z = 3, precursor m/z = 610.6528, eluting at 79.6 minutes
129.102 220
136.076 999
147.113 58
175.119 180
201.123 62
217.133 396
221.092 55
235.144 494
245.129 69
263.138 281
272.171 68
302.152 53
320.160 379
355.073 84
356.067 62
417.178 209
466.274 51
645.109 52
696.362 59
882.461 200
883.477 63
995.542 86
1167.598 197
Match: VYGVPFGDISVTEKYR (secure, 99%)
Mods: none | Intensity explained: 77% | Bonds covered: 8 of 15 | Measured neutral mass: 1828.937 Da | Order taken from the database: V1-Y2, V4-F6, G7-D8, S10-V11, T12-E13, K14-Y15
Peak labels: Imm-Y = 136.076 | y_1 = 175.119 | internal IS = 201.123 | internal YG = 221.092 | a_2 = 235.144 | b_2-H2O = 245.129 | b_2 = 263.138 | b_3-H2O = 302.152 | b_3 = 320.160 | internal PFGD = 417.178 | y_3 = 466.274 | y_5 = 696.362 | y_7 = 882.461 | y_8 = 995.542 | y_10 = 1167.598

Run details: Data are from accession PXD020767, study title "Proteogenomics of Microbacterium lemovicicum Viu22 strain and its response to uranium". Source species: Microbacterium sp. LEw-1055. Sample conditions: strain: Viu22. Proteins were subjected to digestion with trypsin. Mass spectrometer: Q Exactive HF.